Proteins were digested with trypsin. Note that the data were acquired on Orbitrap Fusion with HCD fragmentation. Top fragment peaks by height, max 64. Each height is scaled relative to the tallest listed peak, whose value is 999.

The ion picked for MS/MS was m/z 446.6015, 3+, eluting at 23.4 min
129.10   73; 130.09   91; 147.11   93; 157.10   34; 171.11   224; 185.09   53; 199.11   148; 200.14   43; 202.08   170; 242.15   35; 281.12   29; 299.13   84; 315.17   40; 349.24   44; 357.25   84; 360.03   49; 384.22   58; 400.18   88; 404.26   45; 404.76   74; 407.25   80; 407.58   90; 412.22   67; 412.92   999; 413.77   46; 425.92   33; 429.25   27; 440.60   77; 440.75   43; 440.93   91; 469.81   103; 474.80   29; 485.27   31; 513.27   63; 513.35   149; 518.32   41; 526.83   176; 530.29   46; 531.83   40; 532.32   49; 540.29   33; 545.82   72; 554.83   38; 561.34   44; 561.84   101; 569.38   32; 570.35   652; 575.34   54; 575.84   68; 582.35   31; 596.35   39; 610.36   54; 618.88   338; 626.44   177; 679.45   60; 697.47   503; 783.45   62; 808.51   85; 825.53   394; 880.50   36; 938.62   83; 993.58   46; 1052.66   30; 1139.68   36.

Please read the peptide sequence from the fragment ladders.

For precursor m/z 446.6015 and charge 3+: neutral mass 1336.783 Da.

In the y series, reading runs from the C-terminus and begins at water plus a proton (19.018):
y1 147.11: +128.09 = K
y3 357.25: +210.14 = a mass that would fit L/I + P
y4 513.35: +156.10 = R
y5 626.44: +113.09 = L/I
y6 697.47: +71.03 = A
y7 825.53: +128.06 = Q
y8 938.62: +113.09 = L/I
y9 1052.66: +114.04 = N
y10 1139.68: +87.02 = S
From: last y ion; to: whole peptide (MH+); difference: 198.11 = a mass that would fit P + T

b series, read from the N-terminus, beginning at a proton (1.007):
b2 199.11: +198.10 = a mass that would fit P + T
b4 400.18: +201.07 = a mass that would fit N + S
b5 513.27: +113.09 = L/I

What the steps support is <198.10>SNLQALR<210.14>K; they leave the rest open. Mass does not tell L from I, so L stands for either.

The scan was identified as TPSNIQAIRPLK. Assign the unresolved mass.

198.10 = TP (calculated 198.100)
210.14 = PL (calculated 210.137)
Calculated mass 1336.783 Da; observed 1336.783 Da.

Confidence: 99%
Matched peaks:
| m/z | ion |
|---|---|
| 147.11 | y1 |
| 357.25 | y3 |
| 513.35 | y4 |
| 626.44 | y5 |
| 697.47 | y6 |
| 349.24 | y6²⁺ |
| 825.53 | y7 |
| 938.62 | y8 |
| 469.81 | y8²⁺ |
| 1052.66 | y9 |
| 526.83 | y9²⁺ |
| 1139.68 | y10 |
| 570.35 | y10²⁺ |
| 618.88 | y11²⁺ |
| 412.92 | y11³⁺ |
| 199.11 | b2 |
| 400.18 | b4 |
| 513.27 | b5 |
| 596.35 | b11²⁺ |
| 129.10 | y1-H2O |
| 130.09 | y1-NH3 |
| 808.51 | y7-NH3 |
| 404.76 | y7-NH3²⁺ |
| 518.32 | y9-NH3²⁺ |
| 561.34 | y10-H2O²⁺ |
| 561.84 | y10-NH3²⁺ |
| 610.36 | y11-NH3²⁺ |
| 171.11 | a2 |
| 485.27 | a5 |
| 440.60 | p-H2O³⁺ |
| 440.93 | p-NH3³⁺ |
| 157.10 | int PS-CO |
| 185.09 | int PS |
| 202.08 | int SN |
| 242.15 | int IQ |
| 281.12 | int PSN-H2O |
| 299.13 | int PSN |
| 315.17 | int SNI |
| 412.22 | int PSNI |